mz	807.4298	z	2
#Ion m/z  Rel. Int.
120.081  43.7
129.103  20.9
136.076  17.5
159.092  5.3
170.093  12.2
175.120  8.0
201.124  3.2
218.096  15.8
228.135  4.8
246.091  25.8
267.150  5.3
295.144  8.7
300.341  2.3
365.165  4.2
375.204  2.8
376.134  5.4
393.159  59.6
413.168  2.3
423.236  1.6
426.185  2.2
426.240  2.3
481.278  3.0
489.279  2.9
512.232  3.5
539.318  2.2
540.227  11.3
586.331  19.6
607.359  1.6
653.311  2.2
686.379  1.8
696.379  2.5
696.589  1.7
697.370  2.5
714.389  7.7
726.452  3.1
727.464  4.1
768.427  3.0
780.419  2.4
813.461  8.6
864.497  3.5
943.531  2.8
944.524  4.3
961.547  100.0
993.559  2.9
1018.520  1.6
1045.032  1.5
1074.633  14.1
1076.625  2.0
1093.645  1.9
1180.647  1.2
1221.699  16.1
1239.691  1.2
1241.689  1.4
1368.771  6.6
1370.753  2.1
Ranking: {"NMFFIPSGLAIFTR": "confident"}
PTMs: none | Formula: C77H116N18O18S | Mass error: +0.9 ppm | Explained intensity: 70% | Precursor neutral mass: 1612.845 Da
Fragment ions:
- y1, 175.120
- y3, 423.236
- y5, 607.359
- y8, 864.497
- y9, 961.547
- y9 2+, 481.278
- y10, 1074.633
- y11, 1221.699
- y12, 1368.771
- b2, 246.091
- b3, 393.159
- b4, 540.227
- b5, 653.311
- y9-H2O, 943.531
- y9-NH3, 944.524
- b3-NH3, 376.134
- a2, 218.096
- a3, 365.165
- a4, 512.232
- internal-FF-CO, 267.150
- internal-FF, 295.144
- internal-MFF, 426.185
- internal-PSGLAI, 539.318
- F immonium, 120.081

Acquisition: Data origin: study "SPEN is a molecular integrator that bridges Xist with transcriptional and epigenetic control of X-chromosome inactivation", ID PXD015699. Sample source (organism): Mus musculus. Conditions of this sample: material: nuclear extract; extract: GFP-trap immunoprecipitate. Enzymatic digestion was performed using trypsin. Mass spectrometer Q Exactive HF-X, fragmentation HCD.